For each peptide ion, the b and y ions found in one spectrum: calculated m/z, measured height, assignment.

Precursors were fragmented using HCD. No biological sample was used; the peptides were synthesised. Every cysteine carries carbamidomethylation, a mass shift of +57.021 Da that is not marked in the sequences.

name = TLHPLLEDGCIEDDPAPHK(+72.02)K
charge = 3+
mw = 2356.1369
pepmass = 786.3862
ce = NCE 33
m/e        RA         assignment
147.113    219        y1
215.139    102        b2
291.174    98         y4²⁺
347.229    264        y2
352.198    510        b3
375.219    337        y6²⁺
432.732    29         y7²⁺
460.248    35         b8²⁺
484.288    125        y3
488.759    27         b9²⁺
490.246    26         y8²⁺
554.767    35         y9²⁺
562.335    86         b5
581.341    845        y4
652.378    91         y5
675.419    138        b6
749.430    1000       y6
804.461    160        b7
864.457    129        y7
919.488    90         b8
976.510    195        b9
979.484    257        y8
1108.527   471        y9
1221.611   169        y10
1438.663   34         y12

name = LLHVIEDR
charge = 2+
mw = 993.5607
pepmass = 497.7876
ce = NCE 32
m/e        RA         assignment
175.119    325        y1
227.175    25         b2
290.146    181        y2
353.218    10         b6²⁺
364.234    304        b3
384.704    1000       y6²⁺
419.188    61         y3
441.246    180        y7²⁺
463.303    79         b4
532.273    538        y4
576.387    25         b5
631.341    652        y5
705.429    18         b6
768.400    260        y6
820.456    17         b7
881.484    18         y7

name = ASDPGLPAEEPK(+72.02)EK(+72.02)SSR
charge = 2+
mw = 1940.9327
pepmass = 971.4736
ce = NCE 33
m/e        RA         assignment
175.119    166        y1
262.151    44         y2
274.103    67         b3
349.183    65         y3
371.156    45         b4
428.178    296        b5
541.262    557        b6
549.299    90         y4
678.342    89         y5
701.346    131        y11²⁺
878.458    48         y6
975.511    507        y7
1104.553   178        y8
1233.596   143        y9
1304.633   76         y10
1401.686   1000       y11

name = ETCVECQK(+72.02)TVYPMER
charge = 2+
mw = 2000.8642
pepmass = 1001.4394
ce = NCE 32
m/e        RA         assignment
175.119    139        y1
231.098    18         b2
304.162    44         y2
435.202    36         y3
532.255    1000       y4
654.284    3          b10²⁺
695.318    631        y5
794.387    145        y6
895.434    299        y7
1095.550   153        y8
1107.445   2          b8
1223.609   90         y9
1307.561   4          b10
1567.677   6          b12

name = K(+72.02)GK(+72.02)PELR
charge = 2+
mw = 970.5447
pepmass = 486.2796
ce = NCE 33
m/e        RA         assignment
175.119    118        y1
257.653    14         y4²⁺
258.145    93         b2
288.203    306        y2
357.711    43         y5²⁺
417.246    40         y3
458.261    489        b3
514.298    1000       y4
555.314    7          b4
684.356    19         b5
714.414    229        y5
771.436    671        y6
797.440    8          b6

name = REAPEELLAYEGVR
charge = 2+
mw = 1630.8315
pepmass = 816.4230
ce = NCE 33
m/e        RA         assignment
175.119    1000       y1
286.151    187        b2
331.209    917        y3
413.209    91         b7²⁺
469.751    114        b8²⁺
583.283    242        b5
586.801    86         b10²⁺
694.352    217        y6
712.326    307        b6
825.410    272        b7
920.520    253        y8
938.494    264        b8
1009.531   329        b9
1049.563   254        y9
1172.595   443        b10
1301.637   524        b11
1346.695   337        y12
1358.659   203        b12
1457.727   253        b13
1475.738   370        y13

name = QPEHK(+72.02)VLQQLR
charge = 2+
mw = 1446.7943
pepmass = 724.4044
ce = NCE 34
m/e        RA         assignment
175.119    875        y1
226.119    66         b2
288.203    156        y2
355.161    71         b3
416.262    185        y3
492.220    295        b4
544.320    348        y4
547.327    316        y8²⁺
657.404    708        y5
660.375    130        y10²⁺
756.473    1000       y6
956.589    980        y7
1093.648   349        y8
1222.690   577        y9

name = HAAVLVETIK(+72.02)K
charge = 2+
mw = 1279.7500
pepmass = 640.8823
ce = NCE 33
m/e        RA         assignment
147.113    222        y1
209.103    1000       b2
280.140    283        b3
347.229    659        y2
379.209    335        b4
492.293    179        b5
561.361    133        y4
591.361    135        b6
690.403    115        y5
720.404    161        b7
789.472    99         y6
821.452    128        b8
902.556    207        y7
934.536    103        b9
1001.624   149        y8
1072.661   380        y9
1143.698   230        y10

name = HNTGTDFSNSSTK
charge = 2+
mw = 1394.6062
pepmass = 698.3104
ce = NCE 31
m/e        RA         assignment
147.113    230        y1
248.160    258        y2
252.109    1000       b2
335.193    113        y3
353.157    243        b3
387.164    71         b7²⁺
410.178    25         b4
422.225    175        y4
430.680    35         b8²⁺
487.702    13         b9²⁺
493.725    12         y9²⁺
531.218    25         b10²⁺
536.267    106        y5
623.299    145        y6
626.253    256        b6
770.368    176        y7
773.321    37         b7
860.353    15         b8
885.395    60         y8
974.396    12         b9
986.443    68         y9
1043.464   163        y10
1061.428   32         b10
1144.512   475        y11
1258.555   350        y12

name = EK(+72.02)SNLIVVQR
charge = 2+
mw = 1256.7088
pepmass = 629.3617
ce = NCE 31
m/e        RA         assignment
175.119    406        y1
303.178    368        y2
330.166    252        b2
402.246    496        y3
417.198    157        b3
501.314    899        y4
531.241    40         b4
564.840    10         y9²⁺
614.398    856        y5
727.482    253        y6
841.525    399        y7
856.477    47         b7
928.557    1000       y8
1128.674   17         y9

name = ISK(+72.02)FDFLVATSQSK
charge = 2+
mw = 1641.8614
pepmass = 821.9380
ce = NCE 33
m/e        RA         assignment
147.113    208        y1
201.123    168        b2
234.145    244        y2
362.203    147        y3
401.239    180        b3
449.235    434        y4
548.308    37         b4
550.283    485        y5
621.320    1000       y6
663.335    43         b5
720.389    674        y7
765.396    56         y13²⁺
810.403    96         b6
833.473    479        y8
923.487    34         b7
980.541    431        y9
1095.568   743        y10
1242.636   702        y11
1442.753   67         y12
1529.785   82         y13